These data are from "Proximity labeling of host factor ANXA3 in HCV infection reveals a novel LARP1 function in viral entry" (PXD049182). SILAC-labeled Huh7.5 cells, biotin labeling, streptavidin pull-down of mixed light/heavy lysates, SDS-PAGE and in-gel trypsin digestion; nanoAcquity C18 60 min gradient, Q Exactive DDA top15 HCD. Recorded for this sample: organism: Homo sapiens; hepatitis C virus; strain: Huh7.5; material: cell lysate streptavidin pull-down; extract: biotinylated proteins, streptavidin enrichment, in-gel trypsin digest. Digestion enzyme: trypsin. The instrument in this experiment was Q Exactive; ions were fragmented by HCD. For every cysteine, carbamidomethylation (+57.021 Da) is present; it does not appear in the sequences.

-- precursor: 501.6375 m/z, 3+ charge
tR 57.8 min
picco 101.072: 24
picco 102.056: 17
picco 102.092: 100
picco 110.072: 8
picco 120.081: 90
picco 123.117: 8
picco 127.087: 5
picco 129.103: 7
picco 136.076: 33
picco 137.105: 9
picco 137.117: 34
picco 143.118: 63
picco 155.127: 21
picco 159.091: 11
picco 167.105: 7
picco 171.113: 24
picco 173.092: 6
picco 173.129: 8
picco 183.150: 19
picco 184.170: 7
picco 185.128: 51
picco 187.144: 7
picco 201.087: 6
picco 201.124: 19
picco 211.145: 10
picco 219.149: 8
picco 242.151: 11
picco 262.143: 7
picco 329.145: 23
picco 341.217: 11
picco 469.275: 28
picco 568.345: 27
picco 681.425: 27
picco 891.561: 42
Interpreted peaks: 185.128 y1, 341.217 y3, 469.275 y4, 568.345 y5, 681.425 y6, 891.561 y8, 171.113 b2, 242.151 b3, 143.118 a2, 329.145 internal AEQ, 101.072 Q immonium, 102.056 E immonium
Best match: AVAEQIPLLVQGVR(+10.01) - 0.99
Precursor mass error: +3.4 ppm | Explained intensity: 45% | Bonds covered: 8 of 13 | Precursor neutral mass: 1501.891 Da